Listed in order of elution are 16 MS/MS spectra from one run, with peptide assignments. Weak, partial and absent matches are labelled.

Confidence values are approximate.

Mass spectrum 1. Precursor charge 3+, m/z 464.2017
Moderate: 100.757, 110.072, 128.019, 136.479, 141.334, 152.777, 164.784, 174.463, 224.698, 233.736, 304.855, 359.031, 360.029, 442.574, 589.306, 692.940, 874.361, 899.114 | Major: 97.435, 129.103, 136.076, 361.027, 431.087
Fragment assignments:
110.072: imm H
874.361: y8
Top candidate: DSGGTVSGHDDTSR 60% or another sequence or form 40%

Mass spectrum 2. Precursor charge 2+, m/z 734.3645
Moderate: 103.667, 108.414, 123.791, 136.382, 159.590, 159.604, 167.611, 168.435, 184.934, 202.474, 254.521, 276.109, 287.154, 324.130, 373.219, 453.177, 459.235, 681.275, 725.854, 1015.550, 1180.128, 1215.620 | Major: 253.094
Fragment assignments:
253.094: b2
324.130: b3
373.219: y3
453.177: b4
681.275: b6
725.854: precursor-NH3(2+)
1015.550: y9
1215.620: y11
Top candidate: DHAEEVTQGKPTR 90%
Precursor error: +2.1 ppm; Intensity explained: 52%; Cleavages seen: 5 of 12; Protein: Mediator of DNA damage checkpoint protein 1 (Mdc1, Q5PSV9); Residues: 1487-1499; Species: Mus musculus

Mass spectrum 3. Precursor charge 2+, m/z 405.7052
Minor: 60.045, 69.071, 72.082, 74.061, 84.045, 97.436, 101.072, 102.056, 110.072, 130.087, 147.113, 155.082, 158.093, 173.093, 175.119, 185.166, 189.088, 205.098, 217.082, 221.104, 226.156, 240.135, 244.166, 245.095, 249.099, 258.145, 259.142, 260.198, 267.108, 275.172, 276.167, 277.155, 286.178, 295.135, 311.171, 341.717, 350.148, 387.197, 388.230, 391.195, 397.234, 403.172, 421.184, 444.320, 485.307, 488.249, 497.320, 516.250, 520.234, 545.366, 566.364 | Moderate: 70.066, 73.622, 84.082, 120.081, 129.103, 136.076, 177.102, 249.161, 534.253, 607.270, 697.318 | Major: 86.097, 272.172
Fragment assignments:
60.045: imm S
84.045: imm E-H2O
84.082: imm K-NH3
86.097: imm L/I
102.056: imm E
129.103: y1-H2O
130.087: y1-NH3
136.076: imm Y
147.113: y1
249.161: a2
258.145: y2-H2O
259.142: b2-H2O
277.155: b2
391.195: b3
534.253: y5
697.318: y6
Top candidate: LYNGSEK 80% or another sequence or form 20%

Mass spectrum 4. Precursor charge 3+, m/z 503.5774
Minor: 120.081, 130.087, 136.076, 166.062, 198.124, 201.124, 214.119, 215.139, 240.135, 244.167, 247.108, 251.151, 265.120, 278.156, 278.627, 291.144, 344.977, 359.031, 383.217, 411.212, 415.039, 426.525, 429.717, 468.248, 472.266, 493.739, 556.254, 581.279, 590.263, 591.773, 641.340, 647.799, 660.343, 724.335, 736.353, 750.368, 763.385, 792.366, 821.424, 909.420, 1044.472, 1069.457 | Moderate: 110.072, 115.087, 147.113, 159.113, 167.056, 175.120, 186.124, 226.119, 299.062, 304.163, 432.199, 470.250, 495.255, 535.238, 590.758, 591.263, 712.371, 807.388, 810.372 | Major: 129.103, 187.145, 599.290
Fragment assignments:
110.072: imm H
175.120: y1
187.145: a2
215.139: b2
226.119: int. GPA
278.627: y4(2+)
304.163: y2
432.199: y13(3+)
535.238: y11(2+)
556.254: y4
590.263: y12-H2O(2+)
590.758: y12-NH3(2+)
647.799: y13(2+)
724.335: y6
1069.457: y11
Top candidate: TLPQGGSSGPAHDER 90%
Precursor error: +5.8 ppm; Intensity explained: 32%; Cleavages seen: 6 of 14; Protein: F-box only protein 38 (Fbxo38, Q8BMI0); Residues: 825-839; Species: Mus musculus

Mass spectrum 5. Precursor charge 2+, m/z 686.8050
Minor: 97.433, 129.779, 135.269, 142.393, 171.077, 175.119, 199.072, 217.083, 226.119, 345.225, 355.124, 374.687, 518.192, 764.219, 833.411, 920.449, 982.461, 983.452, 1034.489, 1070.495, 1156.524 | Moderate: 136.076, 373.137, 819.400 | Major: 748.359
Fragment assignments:
136.076: imm Y
175.119: y1
199.072: b2-H2O
217.083: b2
373.137: b4-H2O
374.687: y7(2+)
748.359: y7
819.400: y8
982.461: y9
1156.524: y11
Top candidate: ESSSYAPSNSTSR 90%
Precursor error: +3.8 ppm; Intensity explained: 62%; Cleavages seen: 5 of 12; Protein: Probable helicase senataxin (Setx, A2AKX3); Residues: 714-726; Species: Mus musculus

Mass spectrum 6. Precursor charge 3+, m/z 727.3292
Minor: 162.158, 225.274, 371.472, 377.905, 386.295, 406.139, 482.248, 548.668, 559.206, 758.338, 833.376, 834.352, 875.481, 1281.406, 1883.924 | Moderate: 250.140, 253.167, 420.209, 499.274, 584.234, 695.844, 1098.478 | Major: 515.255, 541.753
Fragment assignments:
250.140: b4(2+)
420.209: b7(2+)
482.248: b4-NH3
499.274: b4
515.255: y4
541.753: b10(2+)
584.234: int. PQDGAD
758.338: y7
833.376: b16(2+)
1098.478: y10
Top candidate: RRADPQDGADPQDGADPQDR 90%
Precursor error: +0.9 ppm; Intensity explained: 65%; Cleavages seen: 5 of 19; Protein: Germ cell nuclear acidic protein (Gcna, A0A1D9BZF0); Residues: 415-434; Species: Mus musculus

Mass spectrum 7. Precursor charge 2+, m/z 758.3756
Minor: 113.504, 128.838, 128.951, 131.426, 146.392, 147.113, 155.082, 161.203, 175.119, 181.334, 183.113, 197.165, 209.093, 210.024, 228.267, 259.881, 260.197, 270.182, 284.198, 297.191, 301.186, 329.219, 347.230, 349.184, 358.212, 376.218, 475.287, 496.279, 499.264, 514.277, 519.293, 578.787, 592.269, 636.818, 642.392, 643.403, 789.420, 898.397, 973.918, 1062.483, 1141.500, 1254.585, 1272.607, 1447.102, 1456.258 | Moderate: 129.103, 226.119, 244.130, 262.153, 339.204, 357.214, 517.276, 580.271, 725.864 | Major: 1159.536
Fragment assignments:
155.082: int. PG
175.119: y1
226.119: b2-H2O
244.130: b2
262.153: y2
329.219: a3
339.204: b3-H2O
357.214: b3
580.271: y11(2+)
592.269: y5
636.818: y12(2+)
1062.483: y10
1159.536: y11
Top candidate: DKIPGGLQDSQDSR 90%
Precursor error: +2.7 ppm; Intensity explained: 57%; Cleavages seen: 6 of 13; Protein: YLP motif-containing protein 1 (Ylpm1, D3YWX2); Residues: 1087-1100; Species: Mus musculus

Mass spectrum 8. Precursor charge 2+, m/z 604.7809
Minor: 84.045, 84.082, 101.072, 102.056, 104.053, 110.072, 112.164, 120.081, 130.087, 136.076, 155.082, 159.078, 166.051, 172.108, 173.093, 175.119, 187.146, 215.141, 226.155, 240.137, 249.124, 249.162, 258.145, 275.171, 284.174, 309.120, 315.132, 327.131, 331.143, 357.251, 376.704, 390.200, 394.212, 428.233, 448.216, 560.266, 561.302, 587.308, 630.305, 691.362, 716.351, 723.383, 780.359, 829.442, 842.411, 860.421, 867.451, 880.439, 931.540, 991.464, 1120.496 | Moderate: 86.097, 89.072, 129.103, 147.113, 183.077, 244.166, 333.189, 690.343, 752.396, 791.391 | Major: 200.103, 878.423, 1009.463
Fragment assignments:
84.045: imm E-H2O
86.097: imm L/I
101.072: imm Q
102.056: imm E
104.053: imm M
159.078: int. SA
172.108: a2
175.119: y1
183.077: b2-NH3
200.103: b2
331.143: b3
333.189: y3
448.216: y4
561.302: y5
690.343: y6
791.391: y7
860.421: y8-H2O
878.423: y8
1009.463: y9
1120.496: y10-NH3
Top candidate: AQMSTEIDSAR 90%
Precursor error: -2.5 ppm; Intensity explained: 53%; Cleavages seen: 8 of 10; Protein: Telomere-associated protein RIF1 (Rif1, Q6PR54); Residues: 1980-1990; Species: Mus musculus

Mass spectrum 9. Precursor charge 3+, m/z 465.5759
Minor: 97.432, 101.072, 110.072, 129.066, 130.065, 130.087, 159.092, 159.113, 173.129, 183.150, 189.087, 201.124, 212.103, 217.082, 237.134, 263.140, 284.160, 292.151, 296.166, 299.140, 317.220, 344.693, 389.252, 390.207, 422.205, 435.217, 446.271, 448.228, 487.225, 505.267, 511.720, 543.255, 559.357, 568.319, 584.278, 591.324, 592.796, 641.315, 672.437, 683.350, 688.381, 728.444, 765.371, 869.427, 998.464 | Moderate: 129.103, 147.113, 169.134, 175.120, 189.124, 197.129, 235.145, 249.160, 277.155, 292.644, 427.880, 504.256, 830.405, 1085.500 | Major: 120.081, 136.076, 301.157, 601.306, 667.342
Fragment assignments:
110.072: imm H
129.103: y1-H2O
130.087: y1-NH3
147.113: y1
159.092: imm W
159.113: y3(2+)
183.150: a2
317.220: y3
427.880: y11(3+)
435.217: y7(2+)
543.255: y9(2+)
568.319: y5
584.278: y10-NH3(2+)
592.796: y10(2+)
641.315: y11(2+)
683.350: y6
869.427: y7
998.464: y8
1085.500: y9
Top candidate: IPVSEWDNHGIK 90%
Precursor error: +4.9 ppm; Intensity explained: 18%; Cleavages seen: 9 of 11; Protein: Cytoskeleton-associated protein 2-like (Ckap2l, Q7TS74); Residues: 652-663; Species: Mus musculus

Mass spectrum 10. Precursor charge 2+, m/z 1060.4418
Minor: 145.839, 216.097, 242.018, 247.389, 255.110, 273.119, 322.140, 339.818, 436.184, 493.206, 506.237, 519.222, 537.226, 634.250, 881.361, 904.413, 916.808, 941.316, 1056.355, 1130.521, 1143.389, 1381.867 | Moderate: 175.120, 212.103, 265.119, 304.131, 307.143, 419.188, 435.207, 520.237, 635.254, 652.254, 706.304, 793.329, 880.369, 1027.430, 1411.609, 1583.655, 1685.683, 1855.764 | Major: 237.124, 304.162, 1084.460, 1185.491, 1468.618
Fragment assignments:
175.120: y1
216.097: int. NT
237.124: a2
255.110: int. GNT-H2O
265.119: b2
273.119: int. GNT
304.131: b3-H2O
304.162: y2
322.140: b3
419.188: y3
436.184: b4
519.222: b5-H2O
520.237: y4
537.226: b5
634.250: b6-H2O
635.254: y5
652.254: b6
706.304: y6
793.329: y7
880.369: y8
1027.430: y9
1084.460: y10
1185.491: y11
1411.609: y13
1468.618: y14
1583.655: y15
1855.764: y18
Top candidate: TYGNTDGPETGFSSADTDER 99%
Precursor error: +3.6 ppm; Intensity explained: 80%; Cleavages seen: 17 of 19; Protein: Cyclin-dependent kinase 12 (Cdk12, Q14AX6); Residues: 1333-1352; Species: Mus musculus

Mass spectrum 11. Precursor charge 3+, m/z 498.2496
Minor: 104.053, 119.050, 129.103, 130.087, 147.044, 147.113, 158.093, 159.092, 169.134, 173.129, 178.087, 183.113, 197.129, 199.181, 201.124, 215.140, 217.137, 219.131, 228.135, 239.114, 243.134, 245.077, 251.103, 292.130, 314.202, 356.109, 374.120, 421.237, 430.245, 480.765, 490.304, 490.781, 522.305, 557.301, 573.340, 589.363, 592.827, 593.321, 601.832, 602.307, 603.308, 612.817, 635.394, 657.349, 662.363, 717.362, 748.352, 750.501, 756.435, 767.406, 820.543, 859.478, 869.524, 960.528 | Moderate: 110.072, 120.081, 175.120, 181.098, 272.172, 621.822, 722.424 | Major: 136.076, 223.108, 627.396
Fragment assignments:
136.076: imm Y
158.093: y1-NH3
175.120: y1
215.140: int. EL-CO
223.108: a2
243.134: int. EL
245.077: int. ED
251.103: b2
314.202: y5(2+)
356.109: int. EDE-H2O
374.120: int. EDE
490.781: y8-H2O(2+)
557.301: y9(2+)
612.817: y10-H2O(2+)
621.822: y10(2+)
627.396: y5
756.435: y6
869.524: y7
Top candidate: SYEDELEPLKNR 99%
Precursor error: +4.3 ppm; Intensity explained: 51%; Cleavages seen: 6 of 11; Protein: DNA repair protein RAD50 (Rad50, P70388); Residues: 243-254; Species: Mus musculus
Another precursor seems to contribute: YQEITHSIYLAR (3+), giving b2 292.130, y4 522.305, y5 635.394, y6 722.424, y7 859.478, y8 960.528

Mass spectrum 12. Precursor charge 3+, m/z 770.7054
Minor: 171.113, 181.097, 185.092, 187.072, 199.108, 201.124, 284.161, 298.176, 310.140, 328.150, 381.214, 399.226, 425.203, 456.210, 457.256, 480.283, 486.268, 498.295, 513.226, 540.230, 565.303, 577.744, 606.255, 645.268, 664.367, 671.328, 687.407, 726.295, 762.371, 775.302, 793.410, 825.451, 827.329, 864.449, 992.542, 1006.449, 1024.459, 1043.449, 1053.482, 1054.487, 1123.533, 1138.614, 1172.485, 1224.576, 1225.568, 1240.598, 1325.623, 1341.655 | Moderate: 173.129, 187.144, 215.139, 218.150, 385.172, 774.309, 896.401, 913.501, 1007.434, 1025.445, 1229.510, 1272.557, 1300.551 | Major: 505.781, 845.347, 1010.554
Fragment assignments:
171.113: int. PT-CO
181.097: int. PT-H2O
187.072: int. GE
199.108: int. PT
201.124: y2-NH3
218.150: y2
310.140: int. PTE-H2O
328.150: int. PTE
385.172: int. PTEG
456.210: int. PTEGA
457.256: y9(2+)
505.781: y10(2+)
513.226: b9-H2O(2+)
565.303: int. PPEGAL
577.744: b10-H2O(2+)
606.255: b11-H2O(2+)
645.268: b5
687.407: y7
774.309: b6
827.329: b7-H2O
845.347: b7
913.501: y9
992.542: y10-H2O
1010.554: y10
1025.445: b9-H2O
1043.449: b9
1138.614: y12
1172.485: b10
1229.510: b11
1272.557: a12
1300.551: b12
Top candidate: [Acetyl]-MERGEEAPTEGAPPEGALVEAK 90%
Precursor error: +4.3 ppm; Intensity explained: 67%; Cleavages seen: 10 of 21; Protein: Transcription initiation factor TFIID subunit 7-like (Taf7l, Q9D3R9); Residues: 1-22; Species: Mus musculus

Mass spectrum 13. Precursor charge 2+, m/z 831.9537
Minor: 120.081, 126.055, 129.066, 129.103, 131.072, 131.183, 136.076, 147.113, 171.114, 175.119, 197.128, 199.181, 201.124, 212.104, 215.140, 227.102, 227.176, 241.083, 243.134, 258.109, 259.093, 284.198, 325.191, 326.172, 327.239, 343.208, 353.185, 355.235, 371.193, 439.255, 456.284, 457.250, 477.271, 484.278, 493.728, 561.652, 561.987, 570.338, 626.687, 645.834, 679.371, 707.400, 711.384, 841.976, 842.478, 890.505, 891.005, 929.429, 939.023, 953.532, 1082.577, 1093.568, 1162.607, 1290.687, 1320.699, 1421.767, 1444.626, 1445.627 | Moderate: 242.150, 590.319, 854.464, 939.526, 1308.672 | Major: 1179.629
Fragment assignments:
120.081: imm F
129.066: b2
171.114: int. GL
175.119: y1
199.181: int. LL-CO
212.104: int. NP
215.140: int. LE-CO
227.102: int. EP
227.176: int. LL
242.150: b3
243.134: int. LE
284.198: int. GLL
326.172: int. PEV
327.239: a4
343.208: y3
355.235: b4
456.284: a5
457.250: y4
477.271: y8(2+)
484.278: b5
570.338: y5
590.319: y10(2+)
645.834: y11-H2O(2+)
707.400: y6
711.384: y12(2+)
854.464: y7
953.532: y8
1082.577: y9
1093.568: b10
1162.607: y10-NH3
1179.629: y10
1308.672: y11
1320.699: b12
1421.767: y12
Top candidate: AGLLEPEVFHLNPAR 99%
Precursor error: +2.3 ppm; Intensity explained: 72%; Cleavages seen: 12 of 14; Protein: Carnitine O-palmitoyltransferase 2, mitochondrial (Cpt2, P52825); Residues: 168-182; Species: Mus musculus

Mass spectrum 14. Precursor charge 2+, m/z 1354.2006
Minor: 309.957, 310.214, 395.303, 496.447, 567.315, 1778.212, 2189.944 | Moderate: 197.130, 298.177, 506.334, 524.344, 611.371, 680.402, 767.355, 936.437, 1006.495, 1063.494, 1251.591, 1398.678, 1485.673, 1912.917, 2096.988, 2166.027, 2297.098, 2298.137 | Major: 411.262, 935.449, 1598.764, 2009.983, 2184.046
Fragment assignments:
197.130: int. PV
298.177: b3
310.214: int. PVL
411.262: b4
506.334: b5-H2O
524.344: b5
611.371: b6
680.402: b7-H2O
767.355: y7
935.449: y9
1006.495: y10
1063.494: y11
1251.591: y13
1485.673: y15
1598.764: y16
1912.917: y19
2009.983: y20
2096.988: y21
2166.027: y22-H2O
2184.046: y22
2297.098: y23
Top candidate: TPVLISSPSQVLSFSTGAPASTETSSR 99%
Precursor error: +5.7 ppm; Intensity explained: 86%; Cleavages seen: 13 of 26; Protein: Predicted gene, 61616 (Gm61616, A0ABA7IXC9); Residues: 582-608; Species: Mus musculus

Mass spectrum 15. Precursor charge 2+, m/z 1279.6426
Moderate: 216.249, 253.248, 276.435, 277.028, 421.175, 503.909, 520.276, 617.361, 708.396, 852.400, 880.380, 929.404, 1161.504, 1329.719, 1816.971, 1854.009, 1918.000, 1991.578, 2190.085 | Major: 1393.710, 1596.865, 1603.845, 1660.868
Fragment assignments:
520.276: y4
880.380: b8-H2O
1329.719: y12-CH4SO
1393.710: y12
1596.865: y15-CH4SO
1603.845: y14
1660.868: y15
1816.971: y17
1854.009: y18-CH4SO
1918.000: y18
Top candidate: GYYEQTGVGPLPVVLFNGM[Oxidation]PFEK 90%
Precursor error: +5.6 ppm; Intensity explained: 63%; Cleavages seen: 6 of 22; Protein: UDP-glucose:glycoprotein glucosyltransferase 1 (Uggt1, Q6P5E4); Residues: 621-643; Species: Mus musculus

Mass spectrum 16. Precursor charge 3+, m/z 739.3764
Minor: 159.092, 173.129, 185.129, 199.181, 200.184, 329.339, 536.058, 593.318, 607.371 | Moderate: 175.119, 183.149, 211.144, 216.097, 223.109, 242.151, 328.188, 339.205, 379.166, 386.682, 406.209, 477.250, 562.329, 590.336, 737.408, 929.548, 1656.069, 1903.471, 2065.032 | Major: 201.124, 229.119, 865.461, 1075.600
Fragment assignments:
183.149: int. PI-CO
185.129: int. LA
201.124: a2
211.144: int. PI
216.097: int. SQ
229.119: b2
242.151: int. IQ
328.188: b3
339.205: int. QPI
406.209: y4
477.250: y5
590.336: y6
737.408: y7
865.461: y8
1075.600: y10
Top candidate: DLVSQGYSYQPIQFLAAGMK 90%
Precursor error: +4.1 ppm; Intensity explained: 67%; Cleavages seen: 8 of 19; Protein: Trimeric intracellular cation channel type B (Tmem38b, Q9DAV9); Residues: 99-118; Species: Mus musculus

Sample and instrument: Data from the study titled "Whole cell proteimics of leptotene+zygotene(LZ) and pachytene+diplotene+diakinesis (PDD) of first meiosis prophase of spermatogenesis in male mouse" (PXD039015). The sample was prepared from Mus musculus. The protease here was trypsin. Mass spectrometer Q Exactive Plus, fragmentation HCD.